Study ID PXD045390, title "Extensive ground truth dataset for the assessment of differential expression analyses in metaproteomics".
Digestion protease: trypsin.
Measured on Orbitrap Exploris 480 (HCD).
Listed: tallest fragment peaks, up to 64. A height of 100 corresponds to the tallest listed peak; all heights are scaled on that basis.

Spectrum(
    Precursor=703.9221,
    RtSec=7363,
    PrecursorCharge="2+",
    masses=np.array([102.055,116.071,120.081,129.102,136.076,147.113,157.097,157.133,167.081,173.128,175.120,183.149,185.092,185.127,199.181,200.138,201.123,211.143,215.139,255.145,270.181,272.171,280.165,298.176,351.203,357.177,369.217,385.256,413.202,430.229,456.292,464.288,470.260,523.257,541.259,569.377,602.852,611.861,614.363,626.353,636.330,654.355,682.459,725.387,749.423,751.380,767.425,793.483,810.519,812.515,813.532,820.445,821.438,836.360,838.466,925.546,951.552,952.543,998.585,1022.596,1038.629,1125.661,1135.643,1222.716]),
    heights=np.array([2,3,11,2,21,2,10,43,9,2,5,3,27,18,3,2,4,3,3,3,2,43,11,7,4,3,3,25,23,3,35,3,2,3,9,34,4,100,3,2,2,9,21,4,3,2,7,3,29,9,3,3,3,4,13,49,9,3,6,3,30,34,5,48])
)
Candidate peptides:
- ALPSLDQLLALPR, about even
- ALPSIDQLLALPR, about even
Mass alone cannot separate the I and L versions.
Peaks accounted for (first sequence): 157.097 internal-PS-CO | 157.133 a2 | 167.081 internal-PS-H2O | 173.128 internal-SL-CO | 175.120 y1 | 183.149 internal-LP-CO | 185.092 internal-PS | 185.127 b2 | 201.123 internal-SL | 211.143 internal-LP | 255.145 y2-NH3 | 272.171 y2 | 280.165 internal-LPS-H2O | 298.176 internal-LPS | 351.203 b4-H2O | 357.177 internal-LDQ | 385.256 y3 | 413.202 internal-PSLD | 456.292 y4 | 464.288 b5-H2O | 470.260 internal-LDQL | 541.259 internal-PSLDQ | 569.377 y5 | 602.852 y11-H2O^2 | 611.861 y11^2 | 682.459 y6 | 725.387 b7 | 810.519 y7 | 821.438 b8-NH3 | 838.466 b8 | 925.546 y8 | 951.552 b9 | 1022.596 b10 | 1038.629 y9 | 1125.661 y10 | 1222.716 y11